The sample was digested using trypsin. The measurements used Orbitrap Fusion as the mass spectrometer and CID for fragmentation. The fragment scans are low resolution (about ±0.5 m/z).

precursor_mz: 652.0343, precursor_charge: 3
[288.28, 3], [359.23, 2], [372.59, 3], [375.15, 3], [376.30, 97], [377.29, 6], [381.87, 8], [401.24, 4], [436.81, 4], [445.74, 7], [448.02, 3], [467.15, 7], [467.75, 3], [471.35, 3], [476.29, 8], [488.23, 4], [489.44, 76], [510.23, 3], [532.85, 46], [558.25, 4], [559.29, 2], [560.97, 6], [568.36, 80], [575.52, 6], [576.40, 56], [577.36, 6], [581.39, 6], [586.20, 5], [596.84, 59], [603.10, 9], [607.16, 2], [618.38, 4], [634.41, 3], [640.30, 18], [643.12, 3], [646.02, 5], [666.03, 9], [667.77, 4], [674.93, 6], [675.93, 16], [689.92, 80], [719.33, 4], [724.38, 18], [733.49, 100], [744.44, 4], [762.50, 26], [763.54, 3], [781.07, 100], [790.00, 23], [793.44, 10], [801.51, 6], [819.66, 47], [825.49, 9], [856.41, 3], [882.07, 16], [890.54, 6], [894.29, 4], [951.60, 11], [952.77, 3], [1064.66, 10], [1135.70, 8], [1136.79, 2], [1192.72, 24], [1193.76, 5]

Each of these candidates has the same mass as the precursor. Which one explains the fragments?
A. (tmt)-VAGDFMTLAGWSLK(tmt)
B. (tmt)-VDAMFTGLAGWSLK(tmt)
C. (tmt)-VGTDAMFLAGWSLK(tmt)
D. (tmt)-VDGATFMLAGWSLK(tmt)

Option B, (tmt)-VDAMFTGLAGWSLK(tmt). Compare the matched b and y ions: 15 for A, 17 for B, 14 for C and 13 for D.

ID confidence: secure
Fragment annotation:
376.30  y1
377.29  y1 isotope
381.87  y4 2+
476.29  b7 2+
489.44  y2
532.85  b8 2+
568.36  b9 2+
576.40  y3
577.36  y3 isotope
581.39  y9 2+
596.84  b10 2+
618.38  a4
689.92  b11 2+
724.38  b12-H2O 2+
733.49  b12 2+
762.50  y4
763.54  y4 isotope
781.07  b13-H2O 2+
790.00  b13 2+
793.44  b5
819.66  y5
890.54  y6
951.60  b7
952.77  b7 isotope
1064.66  b8
1135.70  b9
1136.79  b9 isotope
1192.72  b10
1193.76  b10 isotope